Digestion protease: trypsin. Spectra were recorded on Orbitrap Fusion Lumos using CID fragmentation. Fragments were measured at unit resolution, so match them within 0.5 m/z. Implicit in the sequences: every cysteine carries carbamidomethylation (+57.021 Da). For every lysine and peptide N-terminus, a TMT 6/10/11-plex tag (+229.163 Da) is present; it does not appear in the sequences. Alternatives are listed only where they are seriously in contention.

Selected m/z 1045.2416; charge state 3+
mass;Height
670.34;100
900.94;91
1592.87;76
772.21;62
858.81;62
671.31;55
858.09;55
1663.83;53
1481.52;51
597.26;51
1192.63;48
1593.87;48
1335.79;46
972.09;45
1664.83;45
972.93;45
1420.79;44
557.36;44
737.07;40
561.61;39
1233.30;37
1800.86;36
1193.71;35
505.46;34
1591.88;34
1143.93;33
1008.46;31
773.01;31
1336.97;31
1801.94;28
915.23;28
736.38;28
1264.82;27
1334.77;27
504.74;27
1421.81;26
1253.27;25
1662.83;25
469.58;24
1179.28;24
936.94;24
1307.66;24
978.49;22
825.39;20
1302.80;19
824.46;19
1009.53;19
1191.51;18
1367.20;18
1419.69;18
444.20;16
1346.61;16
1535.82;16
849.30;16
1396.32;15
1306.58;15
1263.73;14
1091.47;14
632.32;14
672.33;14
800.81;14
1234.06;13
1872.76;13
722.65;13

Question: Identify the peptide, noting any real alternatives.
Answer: {"DVLLPGLALAAAHAGDLDTLQAFVELDR": "99%"}

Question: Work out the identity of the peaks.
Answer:
y7	849.30
y10	1191.51
y11	1306.58
y12	1419.69
y14	1591.88
y15	1662.83
y16++	900.94
b2	444.20
b3	557.36
b4	670.34
b6	824.46
b8	1008.46
b8++	504.74
b10	1192.63
b11	1263.73
b11++	632.32
b12	1334.77
b13++	736.38
b14++	772.21
b15++	800.81
b16++	858.09
b4 13C	671.31
b8 13C	1009.53
b10 13C	1193.71

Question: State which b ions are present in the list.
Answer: b2, b3, b4, b6, b8, b10, b11, b12, b13, b14, b15 and b16.

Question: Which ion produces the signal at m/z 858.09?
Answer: Identity of m/z 858.09: b16++ - the first 16 residues (DVLLPGLALAAAHAGD), charge 2+.

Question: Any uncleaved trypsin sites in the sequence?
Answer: No.

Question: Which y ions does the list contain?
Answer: y7, y10, y11, y12, y14, y15 and y16.